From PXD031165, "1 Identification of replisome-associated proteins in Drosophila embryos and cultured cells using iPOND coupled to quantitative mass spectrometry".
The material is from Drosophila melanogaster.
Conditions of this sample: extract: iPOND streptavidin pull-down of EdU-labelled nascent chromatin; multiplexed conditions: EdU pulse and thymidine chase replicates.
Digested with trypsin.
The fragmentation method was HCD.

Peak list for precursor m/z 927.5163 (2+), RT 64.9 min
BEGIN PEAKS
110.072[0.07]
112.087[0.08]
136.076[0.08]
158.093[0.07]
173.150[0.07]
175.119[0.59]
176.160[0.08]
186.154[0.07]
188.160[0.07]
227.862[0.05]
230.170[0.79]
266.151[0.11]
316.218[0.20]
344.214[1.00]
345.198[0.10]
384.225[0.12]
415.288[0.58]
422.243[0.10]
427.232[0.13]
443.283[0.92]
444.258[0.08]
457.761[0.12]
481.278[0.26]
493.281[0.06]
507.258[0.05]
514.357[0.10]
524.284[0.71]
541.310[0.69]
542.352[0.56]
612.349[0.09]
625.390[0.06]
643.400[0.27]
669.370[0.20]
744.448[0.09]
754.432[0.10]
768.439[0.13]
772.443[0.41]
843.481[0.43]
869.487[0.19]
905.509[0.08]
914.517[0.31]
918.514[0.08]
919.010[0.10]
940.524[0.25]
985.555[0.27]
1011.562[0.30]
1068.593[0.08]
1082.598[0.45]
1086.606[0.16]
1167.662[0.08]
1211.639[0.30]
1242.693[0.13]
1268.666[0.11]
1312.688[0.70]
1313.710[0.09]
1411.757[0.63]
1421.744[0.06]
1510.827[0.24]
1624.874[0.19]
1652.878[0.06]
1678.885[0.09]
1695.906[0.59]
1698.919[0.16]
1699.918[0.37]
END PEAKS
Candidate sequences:
* [TMT6plex]-NVVTEAAATVGAPPATR, 0.99
Mods: a TMT 6/10/11-plex tag on the N-terminus
Molecular formula: C77[13C]4H137N22[15N]O26
Mass error: -1.6 ppm
Share of listed intensity explained: 80%
Backbone bonds with an ion: 14 of 16
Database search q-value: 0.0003
Protein: Large ribosomal subunit protein uL4m (mRpL4, Q9V3D0)
Neutral mass: 1853.018 Da
Specificity: one end was not made by the enzyme
Residues whose order the peaks leave open: P14-T16
Annotation: 175.119 is y1, 444.258 is y4, 541.310 is y5, 612.349 is y6, 669.370 is y7, 768.439 is y8, 869.487 is y9, 940.524 is y10, 1011.562 is y11, 1082.598 is y12, 1211.639 is y13, 1312.688 is y14, 1411.757 is y15, 1510.827 is y16, 344.214 is b1, 443.283 is b2, 542.352 is b3, 643.400 is b4, 772.443 is b5, 843.481 is b6, 914.517 is b7, 985.555 is b8, 1086.606 is b9, 1242.693 is b11, 158.093 is y1-NH3, 427.232 is y4-NH3, 524.284 is y5-NH3, 625.390 is b4-H2O, 754.432 is b5-H2O, 1068.593 is b9-H2O, 1167.662 is b10-H2O, 316.218 is a1, 415.288 is a2, 514.357 is a3, 744.448 is a5, 918.514 is p-H2O²⁺, 919.010 is p-NH3²⁺, 266.151 is internal APP, 112.087 is imm R-NH3, 230.170 is cleaved tag